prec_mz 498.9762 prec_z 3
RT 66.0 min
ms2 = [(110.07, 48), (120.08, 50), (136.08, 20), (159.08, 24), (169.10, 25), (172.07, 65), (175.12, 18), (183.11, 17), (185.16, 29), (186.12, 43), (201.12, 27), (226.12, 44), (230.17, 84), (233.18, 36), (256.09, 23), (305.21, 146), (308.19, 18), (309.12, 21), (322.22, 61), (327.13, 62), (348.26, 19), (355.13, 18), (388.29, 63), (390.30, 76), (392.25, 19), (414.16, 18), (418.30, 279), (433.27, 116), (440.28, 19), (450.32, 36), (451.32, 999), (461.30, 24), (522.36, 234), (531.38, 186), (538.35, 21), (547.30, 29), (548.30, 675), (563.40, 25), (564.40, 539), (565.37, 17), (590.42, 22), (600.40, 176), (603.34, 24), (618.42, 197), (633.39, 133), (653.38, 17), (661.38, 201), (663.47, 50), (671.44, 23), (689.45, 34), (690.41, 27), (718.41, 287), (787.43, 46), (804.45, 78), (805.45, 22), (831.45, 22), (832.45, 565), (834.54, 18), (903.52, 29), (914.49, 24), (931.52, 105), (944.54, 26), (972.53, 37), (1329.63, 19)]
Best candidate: (tmtpro)-QDIGNVIK(tmtpro)
Probability correct: 99%
Chemical formula: C54[13C]14H117N13[15N]4O19; Calculated monoisotopic mass: 1493.9063 Da; Precursor error: +0.3 ppm; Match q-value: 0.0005; Neutral mass: 1493.907 Da
Ion assignments:
- internal GN, 172.07
- tag ion, 305.21
- b1, 433.27
- y1, 451.32
- b2, 548.30
- y2, 564.40
- a3, 633.39
- b3, 661.38
- y3, 663.47
- a4, 690.41
- b4, 718.41
- a5, 804.45
- b5, 832.45
- y5, 834.54
- a6, 903.52
- b6-NH3, 914.49
- b6, 931.52

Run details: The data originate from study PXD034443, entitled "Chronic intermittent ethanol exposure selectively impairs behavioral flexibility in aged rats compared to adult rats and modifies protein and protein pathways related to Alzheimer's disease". The sample was taken from Rattus norvegicus. The sample: material: hippocampus; time: young adult (8 weeks old at start); tmt mix: ethanol gavage and water gavage rats; fraction: 4. The proteins were cleaved with trypsin. Instrument | Q Exactive HF.